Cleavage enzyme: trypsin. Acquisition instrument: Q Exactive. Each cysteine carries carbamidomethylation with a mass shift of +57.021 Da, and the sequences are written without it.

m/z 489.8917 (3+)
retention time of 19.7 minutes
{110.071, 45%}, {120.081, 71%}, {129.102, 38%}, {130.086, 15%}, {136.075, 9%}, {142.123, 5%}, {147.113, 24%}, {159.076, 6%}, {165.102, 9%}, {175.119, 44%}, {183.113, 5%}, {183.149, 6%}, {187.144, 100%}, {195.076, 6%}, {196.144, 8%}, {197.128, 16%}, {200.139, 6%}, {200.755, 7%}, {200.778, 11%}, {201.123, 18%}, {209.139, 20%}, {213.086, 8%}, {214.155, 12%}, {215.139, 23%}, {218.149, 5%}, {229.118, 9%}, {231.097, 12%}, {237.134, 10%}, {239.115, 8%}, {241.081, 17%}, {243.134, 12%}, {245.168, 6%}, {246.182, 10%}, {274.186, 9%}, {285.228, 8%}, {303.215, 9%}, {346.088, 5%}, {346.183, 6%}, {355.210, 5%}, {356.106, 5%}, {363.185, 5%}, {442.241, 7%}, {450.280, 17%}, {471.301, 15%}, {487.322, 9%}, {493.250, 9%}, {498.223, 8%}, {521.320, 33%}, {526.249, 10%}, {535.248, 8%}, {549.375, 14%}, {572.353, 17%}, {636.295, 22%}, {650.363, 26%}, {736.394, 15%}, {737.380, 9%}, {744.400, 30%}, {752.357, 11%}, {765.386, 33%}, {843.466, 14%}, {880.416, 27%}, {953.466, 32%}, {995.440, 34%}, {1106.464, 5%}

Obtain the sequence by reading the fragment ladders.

Since the precursor at m/z 489.8917 has charge 3+, its neutral mass is 1466.653 Da.

y ladder from the C-terminus, baseline water + proton = 19.018:
y1 175.119: +156.101 = R
y2 303.215: +128.096 = K
y3 450.280: +147.065 = F
y4 521.320: +71.040 = A
y5 650.363: +129.043 = E
y6 765.386: +115.023 = D
y7 880.416: +115.030 = D
y8 995.440: +115.024 = D
How far from the last y ion to MH+? 472.22 = an open gap

Together the steps give <472.22>DDDEAFKR, with each open stretch written as its mass.

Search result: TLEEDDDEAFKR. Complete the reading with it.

The gap of 472.22 is TLEE, calculated 472.217.
Total: 1466.653 Da calculated, 1466.653 Da from the precursor.

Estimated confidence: 99%
Ions assigned:
| m/z | ion |
|---|---|
| 175.119 | y1 +R |
| 303.215 | y2 +K |
| 450.280 | y3 +F |
| 521.320 | y4 +A |
| 650.363 | y5 +E |
| 765.386 | y6 +D |
| 880.416 | y7 +D |
| 995.440 | y8 +D |
| 498.223 | y8++ |
| 215.139 | b2 +TL |
| 1106.464 | y9-H2O |
| 197.128 | b2-H2O |
| 187.144 | a2 |
| 243.134 | int(LE) |
| 346.088 | int(DDD) |
| 120.081 | imm. F |